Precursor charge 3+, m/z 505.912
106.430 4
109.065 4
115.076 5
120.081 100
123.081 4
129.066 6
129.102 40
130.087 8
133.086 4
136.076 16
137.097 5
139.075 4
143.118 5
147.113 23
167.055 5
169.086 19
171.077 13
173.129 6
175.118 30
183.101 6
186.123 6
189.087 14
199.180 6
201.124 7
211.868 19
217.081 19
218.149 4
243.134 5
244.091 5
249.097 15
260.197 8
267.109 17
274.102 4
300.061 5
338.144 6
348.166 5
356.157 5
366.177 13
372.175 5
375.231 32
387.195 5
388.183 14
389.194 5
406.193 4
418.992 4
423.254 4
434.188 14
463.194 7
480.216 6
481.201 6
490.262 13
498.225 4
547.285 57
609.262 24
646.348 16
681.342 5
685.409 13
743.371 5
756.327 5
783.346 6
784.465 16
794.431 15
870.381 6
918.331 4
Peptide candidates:
* EHVDQFNVGDTVR: 0.99
Formula: C64H98N20O23
Calculated monoisotopic mass: 1514.7114 Da
Matched intensity: 54%
Matched peaks:
106.430 4 none
109.065 4 none
115.076 5 none
120.081 100 imm(F)
123.081 4 none
129.066 6 none
129.102 40 none
130.087 8 none
133.086 4 none
136.076 16 none
137.097 5 none
139.075 4 none
143.118 5 none
147.113 23 none
167.055 5 none
169.086 19 none
171.077 13 none
173.129 6 int. TV-CO
175.118 30 y1
183.101 6 none
186.123 6 none
189.087 14 int. DT-CO
199.180 6 none
201.124 7 int. TV
211.868 19 none
217.081 19 int. DT
218.149 4 none
243.134 5 none
244.091 5 int. DQ
249.097 15 b2-H2O
260.197 8 none
267.109 17 b2
274.102 4 int. GDT
300.061 5 none
338.144 6 none
348.166 5 b3-H2O
356.157 5 none
366.177 13 b3
372.175 5 none
375.231 32 y3
387.195 5 none
388.183 14 none
389.194 5 none
406.193 4 none
418.992 4 none
423.254 4 none
434.188 14 none
463.194 7 b4-H2O
480.216 6 int. HVDQ
481.201 6 b4
490.262 13 y4
498.225 4 none
547.285 57 y5
609.262 24 b5
646.348 16 y6
681.342 5 none
685.409 13 none
743.371 5 y7-NH3
756.327 5 b6
783.346 6 none
784.465 16 none
794.431 15 none
870.381 6 b7
918.331 4 none

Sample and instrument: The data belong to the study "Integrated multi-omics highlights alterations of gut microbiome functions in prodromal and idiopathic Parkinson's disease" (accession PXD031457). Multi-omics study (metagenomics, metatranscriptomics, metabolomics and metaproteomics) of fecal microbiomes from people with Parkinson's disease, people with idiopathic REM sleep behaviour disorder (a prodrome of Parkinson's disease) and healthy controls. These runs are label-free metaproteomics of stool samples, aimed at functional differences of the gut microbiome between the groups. The peptides result from digestion with trypsin. Run on Q Exactive HF.